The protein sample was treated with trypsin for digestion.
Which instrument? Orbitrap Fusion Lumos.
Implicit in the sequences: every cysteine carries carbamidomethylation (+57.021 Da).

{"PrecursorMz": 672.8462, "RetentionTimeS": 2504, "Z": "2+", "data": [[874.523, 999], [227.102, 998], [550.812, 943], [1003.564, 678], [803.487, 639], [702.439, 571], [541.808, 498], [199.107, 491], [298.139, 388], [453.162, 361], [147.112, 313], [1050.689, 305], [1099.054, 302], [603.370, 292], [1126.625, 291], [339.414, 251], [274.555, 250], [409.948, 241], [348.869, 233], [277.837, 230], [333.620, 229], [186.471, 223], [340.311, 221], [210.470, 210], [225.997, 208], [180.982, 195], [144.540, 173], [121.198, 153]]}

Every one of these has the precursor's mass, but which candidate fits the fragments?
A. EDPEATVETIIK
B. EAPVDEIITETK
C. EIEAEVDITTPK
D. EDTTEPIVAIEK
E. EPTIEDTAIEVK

Candidate A: EDPEATVETIIK. In terms of matched b and y ions, the counts are 7 for A, 2 for B, 1 for C, 2 for D and 2 for E.

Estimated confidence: 0.99
Peak labels: 147.112 y(1), 199.107 int(PE-CO), 227.102 int(PE), 298.139 int(PEA), 453.162 b(4)-H2O, 541.808 y(10)-H2O++, 550.812 y(10)++, 603.370 y(5), 702.439 y(6), 803.487 y(7), 874.523 y(8), 1003.564 y(9)